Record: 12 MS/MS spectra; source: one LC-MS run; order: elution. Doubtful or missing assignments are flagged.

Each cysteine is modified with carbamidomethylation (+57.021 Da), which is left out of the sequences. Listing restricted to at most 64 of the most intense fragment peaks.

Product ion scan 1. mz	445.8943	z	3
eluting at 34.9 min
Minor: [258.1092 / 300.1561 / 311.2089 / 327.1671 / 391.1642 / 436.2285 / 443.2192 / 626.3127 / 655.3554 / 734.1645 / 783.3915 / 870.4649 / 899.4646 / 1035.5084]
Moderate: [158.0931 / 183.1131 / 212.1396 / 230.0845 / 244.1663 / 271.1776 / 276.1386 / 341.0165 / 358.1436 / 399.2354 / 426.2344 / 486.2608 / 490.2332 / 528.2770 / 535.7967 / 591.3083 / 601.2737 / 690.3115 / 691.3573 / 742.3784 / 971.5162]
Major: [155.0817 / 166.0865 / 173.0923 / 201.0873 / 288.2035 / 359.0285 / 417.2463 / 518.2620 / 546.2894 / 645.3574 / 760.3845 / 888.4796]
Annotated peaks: nothing assigned
Possible identities: no peptide assigned
Part of the spectrum fits: AEVM[+15.9949]KDVEELR/3 at m/z 445.56, with b2 201.09, y2 288.20, b3 300.16, y3 417.25, y4 546.29, y5 645.36, b6 690.31, y6 760.38, y7 888.48, y8 1035.51

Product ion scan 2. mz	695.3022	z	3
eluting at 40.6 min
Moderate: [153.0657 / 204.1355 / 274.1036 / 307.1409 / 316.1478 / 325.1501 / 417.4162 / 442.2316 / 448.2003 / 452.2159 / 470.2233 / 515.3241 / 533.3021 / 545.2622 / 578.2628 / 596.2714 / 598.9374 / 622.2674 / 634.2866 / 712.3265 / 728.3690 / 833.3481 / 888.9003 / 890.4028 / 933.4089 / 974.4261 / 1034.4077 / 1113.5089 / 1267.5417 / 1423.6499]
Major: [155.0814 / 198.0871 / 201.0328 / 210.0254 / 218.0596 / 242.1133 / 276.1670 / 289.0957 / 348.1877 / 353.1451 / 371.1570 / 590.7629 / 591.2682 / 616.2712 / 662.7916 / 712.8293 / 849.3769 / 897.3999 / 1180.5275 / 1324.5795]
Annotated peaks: {"622.27": "y6", "933.41": "y16++", "833.35": "y8-H2O", "155.08": "b2-CH4SO"}
Possible identities:
1. M[+15.9949]AERSEEERVNDSSGESR 30%

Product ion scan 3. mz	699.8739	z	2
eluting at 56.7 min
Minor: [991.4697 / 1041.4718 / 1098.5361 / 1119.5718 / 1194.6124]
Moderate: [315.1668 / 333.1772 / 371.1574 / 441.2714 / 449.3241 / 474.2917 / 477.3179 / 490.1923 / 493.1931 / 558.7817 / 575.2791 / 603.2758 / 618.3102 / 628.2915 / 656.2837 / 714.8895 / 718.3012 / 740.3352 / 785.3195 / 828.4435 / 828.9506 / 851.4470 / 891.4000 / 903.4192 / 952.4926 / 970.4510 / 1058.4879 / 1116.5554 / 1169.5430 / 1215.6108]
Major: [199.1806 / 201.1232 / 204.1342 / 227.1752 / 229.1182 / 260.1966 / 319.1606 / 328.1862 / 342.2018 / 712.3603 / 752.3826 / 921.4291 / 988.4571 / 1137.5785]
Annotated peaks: nothing assigned
Possible identities: unassigned

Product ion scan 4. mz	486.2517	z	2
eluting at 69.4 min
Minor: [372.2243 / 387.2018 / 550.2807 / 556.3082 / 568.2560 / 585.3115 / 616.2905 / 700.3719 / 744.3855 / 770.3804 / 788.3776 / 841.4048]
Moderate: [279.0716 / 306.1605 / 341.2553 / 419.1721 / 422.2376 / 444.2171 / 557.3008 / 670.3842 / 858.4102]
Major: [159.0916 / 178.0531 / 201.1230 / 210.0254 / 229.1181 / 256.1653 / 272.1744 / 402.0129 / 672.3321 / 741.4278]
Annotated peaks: {"422.24": "y3 +FQK", "672.33": "y5 +SY", "858.41": "y6 +W", "387.20": "b3 +IWS", "272.17": "a2", "159.09": "imm W"}
Possible identities:
1. IWSYFQK 80%

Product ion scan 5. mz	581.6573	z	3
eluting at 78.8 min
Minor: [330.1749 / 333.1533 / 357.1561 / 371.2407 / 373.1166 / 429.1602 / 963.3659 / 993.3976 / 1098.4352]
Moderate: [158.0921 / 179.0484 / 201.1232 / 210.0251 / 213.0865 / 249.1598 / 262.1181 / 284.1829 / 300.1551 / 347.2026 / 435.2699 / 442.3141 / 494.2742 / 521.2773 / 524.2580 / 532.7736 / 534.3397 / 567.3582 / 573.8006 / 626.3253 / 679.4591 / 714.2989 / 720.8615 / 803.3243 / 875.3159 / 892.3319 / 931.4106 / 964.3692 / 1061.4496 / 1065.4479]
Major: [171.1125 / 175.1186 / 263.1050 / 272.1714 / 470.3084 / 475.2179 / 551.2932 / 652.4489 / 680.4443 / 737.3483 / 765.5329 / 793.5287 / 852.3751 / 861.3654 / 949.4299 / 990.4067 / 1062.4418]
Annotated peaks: nothing assigned
Possible identities: unknown

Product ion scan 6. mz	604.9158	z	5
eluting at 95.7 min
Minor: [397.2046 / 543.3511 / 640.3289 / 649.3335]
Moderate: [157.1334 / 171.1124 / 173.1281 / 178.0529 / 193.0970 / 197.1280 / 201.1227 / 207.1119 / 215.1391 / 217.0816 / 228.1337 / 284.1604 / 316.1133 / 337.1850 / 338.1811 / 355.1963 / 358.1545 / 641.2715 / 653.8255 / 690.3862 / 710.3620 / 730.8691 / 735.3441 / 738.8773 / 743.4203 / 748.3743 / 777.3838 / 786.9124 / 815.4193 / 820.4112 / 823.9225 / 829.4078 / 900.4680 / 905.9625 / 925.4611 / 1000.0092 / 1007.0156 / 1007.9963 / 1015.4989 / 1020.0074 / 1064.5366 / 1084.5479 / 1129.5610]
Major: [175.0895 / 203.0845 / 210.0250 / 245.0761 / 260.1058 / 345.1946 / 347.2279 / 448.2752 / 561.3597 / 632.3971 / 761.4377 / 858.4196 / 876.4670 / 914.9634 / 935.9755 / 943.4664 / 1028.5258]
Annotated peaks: nothing assigned
Possible identities: no peptide assigned

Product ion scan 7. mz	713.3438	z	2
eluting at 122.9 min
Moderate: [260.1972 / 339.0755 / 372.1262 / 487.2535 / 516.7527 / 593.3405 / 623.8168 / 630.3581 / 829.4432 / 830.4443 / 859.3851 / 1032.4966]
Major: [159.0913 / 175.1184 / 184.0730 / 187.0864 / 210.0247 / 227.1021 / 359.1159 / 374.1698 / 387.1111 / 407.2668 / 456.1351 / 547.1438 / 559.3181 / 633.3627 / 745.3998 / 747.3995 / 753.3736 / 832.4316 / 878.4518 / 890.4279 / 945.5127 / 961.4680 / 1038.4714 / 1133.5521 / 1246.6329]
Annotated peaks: nothing assigned
Possible identities: none found

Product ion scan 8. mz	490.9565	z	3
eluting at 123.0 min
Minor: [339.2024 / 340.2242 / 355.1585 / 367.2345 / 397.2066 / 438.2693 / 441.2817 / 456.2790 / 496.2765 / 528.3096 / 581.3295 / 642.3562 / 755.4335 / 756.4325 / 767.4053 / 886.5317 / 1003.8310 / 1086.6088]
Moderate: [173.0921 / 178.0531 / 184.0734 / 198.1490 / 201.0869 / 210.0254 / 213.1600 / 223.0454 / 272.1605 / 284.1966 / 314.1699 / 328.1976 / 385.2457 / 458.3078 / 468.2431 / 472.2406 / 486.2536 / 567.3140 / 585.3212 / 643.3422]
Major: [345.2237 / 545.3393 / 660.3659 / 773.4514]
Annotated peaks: nothing assigned
Possible identities: unknown

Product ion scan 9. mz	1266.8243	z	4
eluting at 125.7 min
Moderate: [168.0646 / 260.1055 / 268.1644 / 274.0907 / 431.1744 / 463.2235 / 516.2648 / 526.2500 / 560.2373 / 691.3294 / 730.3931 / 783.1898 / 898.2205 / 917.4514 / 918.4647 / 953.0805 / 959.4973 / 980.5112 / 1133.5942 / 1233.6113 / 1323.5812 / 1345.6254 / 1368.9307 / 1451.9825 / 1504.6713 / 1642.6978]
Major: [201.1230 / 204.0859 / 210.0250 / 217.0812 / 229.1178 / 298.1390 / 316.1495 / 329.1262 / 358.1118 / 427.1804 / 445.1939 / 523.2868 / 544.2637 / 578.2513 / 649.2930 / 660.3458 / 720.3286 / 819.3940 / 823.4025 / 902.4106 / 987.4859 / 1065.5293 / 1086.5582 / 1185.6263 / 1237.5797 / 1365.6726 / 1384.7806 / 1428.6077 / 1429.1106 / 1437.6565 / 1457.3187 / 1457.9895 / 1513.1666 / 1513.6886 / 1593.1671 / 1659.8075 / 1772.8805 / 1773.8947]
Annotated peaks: nothing assigned
Possible identities: no peptide assigned

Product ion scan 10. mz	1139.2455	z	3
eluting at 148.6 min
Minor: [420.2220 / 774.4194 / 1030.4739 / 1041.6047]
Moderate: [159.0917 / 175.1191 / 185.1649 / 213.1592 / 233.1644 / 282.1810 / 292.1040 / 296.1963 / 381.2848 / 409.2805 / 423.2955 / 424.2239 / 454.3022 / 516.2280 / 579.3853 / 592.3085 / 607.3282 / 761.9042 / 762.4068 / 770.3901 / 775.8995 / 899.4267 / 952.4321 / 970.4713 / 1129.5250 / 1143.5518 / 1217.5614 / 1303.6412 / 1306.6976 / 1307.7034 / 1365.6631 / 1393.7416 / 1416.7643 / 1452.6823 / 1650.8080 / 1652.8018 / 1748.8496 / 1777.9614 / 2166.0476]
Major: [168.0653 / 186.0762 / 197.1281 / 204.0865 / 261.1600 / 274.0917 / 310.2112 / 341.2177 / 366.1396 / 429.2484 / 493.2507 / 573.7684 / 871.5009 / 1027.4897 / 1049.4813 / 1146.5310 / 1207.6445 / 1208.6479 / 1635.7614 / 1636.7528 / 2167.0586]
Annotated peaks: nothing assigned
Possible identities: no confident match

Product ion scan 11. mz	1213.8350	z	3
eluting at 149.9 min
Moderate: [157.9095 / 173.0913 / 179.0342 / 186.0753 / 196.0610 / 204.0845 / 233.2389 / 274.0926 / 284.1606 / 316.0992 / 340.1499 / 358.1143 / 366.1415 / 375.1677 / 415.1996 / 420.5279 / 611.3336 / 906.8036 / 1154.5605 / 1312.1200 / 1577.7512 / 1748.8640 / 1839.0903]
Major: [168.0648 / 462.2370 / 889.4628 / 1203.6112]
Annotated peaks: nothing assigned
Possible identities: none found

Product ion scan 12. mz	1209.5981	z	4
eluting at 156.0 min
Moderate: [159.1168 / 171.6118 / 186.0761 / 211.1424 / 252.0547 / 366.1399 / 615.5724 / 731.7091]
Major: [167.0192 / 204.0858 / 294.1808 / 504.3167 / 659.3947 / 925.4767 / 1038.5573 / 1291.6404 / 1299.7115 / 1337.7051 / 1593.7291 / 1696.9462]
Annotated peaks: nothing assigned
Possible identities: not identified

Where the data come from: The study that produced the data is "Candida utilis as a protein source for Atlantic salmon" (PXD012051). Sample organism: Salmo salar. Plasma diluted to 40 µg protein, in-solution trypsin digestion, ZipTip C18 cleanup; nanoLC on 50 cm Acclaim PepMap C18 coupled to Q Exactive, DDA top-10 HCD, label-free MS1 quantification with MaxQuant. Experimental condition: material: blood plasma. The proteins were cleaved with trypsin. The mass spectrometer was Q Exactive.